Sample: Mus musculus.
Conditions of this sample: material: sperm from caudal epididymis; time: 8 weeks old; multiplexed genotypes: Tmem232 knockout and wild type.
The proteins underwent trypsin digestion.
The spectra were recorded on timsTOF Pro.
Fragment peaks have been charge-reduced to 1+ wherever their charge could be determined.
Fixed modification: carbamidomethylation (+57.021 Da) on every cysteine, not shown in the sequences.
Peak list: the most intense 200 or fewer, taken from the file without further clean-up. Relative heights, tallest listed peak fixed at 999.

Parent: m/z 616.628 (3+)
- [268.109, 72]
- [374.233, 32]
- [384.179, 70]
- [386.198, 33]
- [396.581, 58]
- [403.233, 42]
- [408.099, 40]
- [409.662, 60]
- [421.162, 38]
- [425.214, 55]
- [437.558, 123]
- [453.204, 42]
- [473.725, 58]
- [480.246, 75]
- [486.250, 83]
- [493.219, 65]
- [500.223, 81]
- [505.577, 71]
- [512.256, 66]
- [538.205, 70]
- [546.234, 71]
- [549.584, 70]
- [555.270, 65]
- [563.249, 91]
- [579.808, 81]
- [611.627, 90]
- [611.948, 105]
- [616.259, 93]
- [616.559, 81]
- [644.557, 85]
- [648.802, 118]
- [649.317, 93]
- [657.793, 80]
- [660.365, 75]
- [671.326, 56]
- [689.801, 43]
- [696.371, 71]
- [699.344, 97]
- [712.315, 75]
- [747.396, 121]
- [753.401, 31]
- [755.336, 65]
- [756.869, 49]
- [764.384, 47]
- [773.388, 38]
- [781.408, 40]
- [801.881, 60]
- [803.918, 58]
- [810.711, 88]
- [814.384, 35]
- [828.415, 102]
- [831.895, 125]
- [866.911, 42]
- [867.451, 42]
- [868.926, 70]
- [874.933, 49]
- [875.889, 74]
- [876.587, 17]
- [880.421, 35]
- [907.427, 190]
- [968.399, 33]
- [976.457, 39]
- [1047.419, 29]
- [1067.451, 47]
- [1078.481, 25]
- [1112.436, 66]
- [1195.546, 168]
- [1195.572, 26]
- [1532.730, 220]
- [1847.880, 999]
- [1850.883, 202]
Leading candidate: VSEHVTKCCSGSLVER (high)
Calculated mass: 1846.8666 Da | Share of listed intensity explained: 22% | Backbone bonds with an ion: 9 of 15 | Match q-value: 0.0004 | Protein: Albumin (Alb, P07724) | Position in protein: 493-508
Peaks accounted for: 386.20 y3-NH3, 403.23 y3, 408.10 internal CCS, 425.21 a4, 453.20 b4, 648.80 y11(2+), 657.79 b12-H2O(2+), 660.37 y6, 747.40 y7, 764.38 b7-NH3, 781.41 b7, 907.43 y8, 1067.45 y9, 1195.55 y10, 1532.73 y13